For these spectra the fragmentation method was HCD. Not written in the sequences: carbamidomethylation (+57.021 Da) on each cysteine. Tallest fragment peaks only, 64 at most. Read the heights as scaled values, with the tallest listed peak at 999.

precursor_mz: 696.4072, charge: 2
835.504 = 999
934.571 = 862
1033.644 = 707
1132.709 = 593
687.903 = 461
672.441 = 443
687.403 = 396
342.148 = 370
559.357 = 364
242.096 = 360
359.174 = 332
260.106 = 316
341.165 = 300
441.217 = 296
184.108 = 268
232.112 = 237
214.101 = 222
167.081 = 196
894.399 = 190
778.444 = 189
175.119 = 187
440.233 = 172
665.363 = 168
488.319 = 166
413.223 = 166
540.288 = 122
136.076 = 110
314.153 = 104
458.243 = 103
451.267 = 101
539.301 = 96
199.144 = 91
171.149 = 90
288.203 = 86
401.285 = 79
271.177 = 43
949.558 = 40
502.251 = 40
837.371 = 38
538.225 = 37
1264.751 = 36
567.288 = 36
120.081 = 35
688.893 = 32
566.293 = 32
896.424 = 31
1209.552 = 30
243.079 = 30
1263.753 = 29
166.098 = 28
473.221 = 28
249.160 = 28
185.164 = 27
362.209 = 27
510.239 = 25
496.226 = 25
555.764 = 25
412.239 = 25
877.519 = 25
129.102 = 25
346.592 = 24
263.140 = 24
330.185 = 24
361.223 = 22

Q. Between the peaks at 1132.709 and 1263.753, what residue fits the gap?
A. Here the gap is 131.044, a match for methionine (M) with its residue mass of 131.040.

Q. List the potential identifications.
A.
1. QMVVVYLASLIR | 0.99

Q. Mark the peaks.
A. y7 at 835.504, y8 at 934.571, y9 at 1033.644, y10 at 1132.709, parent-18^2+ M+1 at 687.903, y6 at 672.441, parent-18^2+ at 687.403, b3-17 at 342.148, y5 at 559.357, b2-18 at 242.096, b3 at 359.174, b2 at 260.106, b3-18 at 341.165, b4-17 at 441.217, a2 at 232.112, y1 at 175.119, b4-18 at 440.233, y4 at 488.319, b5-17 at 540.288, imm. Y at 136.076, b4 at 458.243, b5-18 at 539.301, internal VV at 199.144, internal VV-28 at 171.149, y2 at 288.203, y3 at 401.285, y2-17 at 271.177, y11 M+1 at 1264.751, b2-17 at 243.079, y11 at 1263.753, internal VVY at 362.209, internal VY at 263.140, internal MVV at 330.185

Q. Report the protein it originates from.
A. 26S proteasome non-ATPase regulatory subunit 7 (PSMD7, P51665), residues 256 to 267.